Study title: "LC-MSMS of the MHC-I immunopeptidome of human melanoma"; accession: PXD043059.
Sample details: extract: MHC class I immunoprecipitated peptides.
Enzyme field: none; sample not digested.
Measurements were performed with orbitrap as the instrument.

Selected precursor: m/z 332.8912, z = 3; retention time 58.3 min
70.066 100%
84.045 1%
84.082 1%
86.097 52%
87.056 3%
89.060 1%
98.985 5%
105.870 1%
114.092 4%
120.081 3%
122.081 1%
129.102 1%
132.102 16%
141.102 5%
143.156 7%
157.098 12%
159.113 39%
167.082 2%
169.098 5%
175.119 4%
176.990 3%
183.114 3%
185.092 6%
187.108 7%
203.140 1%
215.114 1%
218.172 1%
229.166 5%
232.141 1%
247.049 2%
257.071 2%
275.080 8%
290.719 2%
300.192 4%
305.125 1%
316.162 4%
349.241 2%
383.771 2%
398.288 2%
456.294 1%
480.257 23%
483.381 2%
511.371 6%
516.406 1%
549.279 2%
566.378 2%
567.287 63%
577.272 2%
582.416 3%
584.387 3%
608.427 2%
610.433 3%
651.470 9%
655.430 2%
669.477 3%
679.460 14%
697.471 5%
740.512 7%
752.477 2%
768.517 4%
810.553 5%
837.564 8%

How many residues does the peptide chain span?
The peptide is 9 residues long.

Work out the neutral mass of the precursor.
The value is 995.652 Da, the product of (m/z − 1.00728) and 3.

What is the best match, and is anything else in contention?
{"SVIRKIPAL": "almost certain"}

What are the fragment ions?
70.066 is immonium P | 86.097 is immonium L/I | 159.113 is a2 | 132.102 is y1 | 679.460 is b6-H2O | 187.108 is b2 | 511.371 is internal IRKI | 810.553 is y7 | 169.098 is b2-H2O | 697.471 is b6 | 114.092 is y1-H2O | 300.192 is b3 | 584.387 is b5 | 669.477 is a6 | 398.288 is internal IRK | 566.378 is b5-H2O | 349.241 is b6++ | 203.140 is y2 | 456.294 is b4 | 84.082 is immonium K-NH3

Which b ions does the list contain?
b2, b3, b4, b5 and b6.

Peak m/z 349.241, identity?
m/z 349.241 is identified as b6++, representing the first 6 residues (SVIRKI), charge 2+.

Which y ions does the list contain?
y1, y2 and y7.

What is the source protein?
Ceramide transfer protein (CERT1, Q9Y5P4), residues 510 to 518.